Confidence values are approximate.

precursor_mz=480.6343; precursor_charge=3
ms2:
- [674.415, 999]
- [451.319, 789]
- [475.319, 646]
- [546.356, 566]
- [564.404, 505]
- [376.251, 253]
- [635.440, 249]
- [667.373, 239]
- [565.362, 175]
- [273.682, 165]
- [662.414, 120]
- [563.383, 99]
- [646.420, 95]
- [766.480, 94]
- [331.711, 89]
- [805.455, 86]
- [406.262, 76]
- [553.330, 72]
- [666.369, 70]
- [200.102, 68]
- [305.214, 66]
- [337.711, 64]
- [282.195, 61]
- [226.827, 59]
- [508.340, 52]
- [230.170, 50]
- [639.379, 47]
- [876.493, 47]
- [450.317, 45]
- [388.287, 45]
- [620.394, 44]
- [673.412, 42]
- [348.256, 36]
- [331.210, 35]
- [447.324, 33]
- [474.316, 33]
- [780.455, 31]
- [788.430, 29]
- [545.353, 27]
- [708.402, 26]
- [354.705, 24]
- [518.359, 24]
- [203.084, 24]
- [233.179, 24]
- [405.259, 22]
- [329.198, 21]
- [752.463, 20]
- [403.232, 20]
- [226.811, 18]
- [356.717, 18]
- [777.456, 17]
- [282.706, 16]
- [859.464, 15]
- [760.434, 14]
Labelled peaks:
m/z 451.319: y1
m/z 564.404: y2
m/z 282.706: y2²⁺
m/z 635.440: y3
m/z 766.480: y4
m/z 376.251: b1
m/z 475.319: b2
m/z 546.356: b3
m/z 674.415: b4
m/z 805.455: b5
m/z 876.493: b6
m/z 788.430: b5-NH3
m/z 859.464: b6-NH3
m/z 348.256: a1
m/z 447.324: a2
m/z 518.359: a3
m/z 646.420: a4
m/z 777.456: a5
m/z 200.102: internal-AQ
m/z 203.084: internal-MA
m/z 305.214: whole tag
Shortlist: {"[TMTpro]-AVAQMALK[TMTpro]": "almost certain, 99%"}
Mods: a TMTpro tag on the N-terminus and a TMTpro tag on K8
Calculated monoisotopic mass: 1438.8827 Da
Mass error: -1.1 ppm
Intensity explained: 71%
Cleavages seen: 7 of 7
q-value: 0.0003
Source protein: ATP-dependent Clp protease ATP-binding subunit ClpX (clpX, Q6MH12)
Position in protein: 356-363
Organism: Bdellovibrio bacteriovorus
Precursor neutral mass: 1438.881 Da
Order not shown by the fragments: none

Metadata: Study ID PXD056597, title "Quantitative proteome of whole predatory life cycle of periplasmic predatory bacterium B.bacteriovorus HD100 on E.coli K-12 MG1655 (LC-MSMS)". The sample material stems from Bdellovibrio bacteriovorus HD100. Recorded for this sample: strain: HD100 and K-12 MG1655; material: cell pellet; genotype: wild type; medium: Ca/HEPES buffer. The digesting enzyme was trypsin. Spectra were acquired on Orbitrap Fusion Lumos.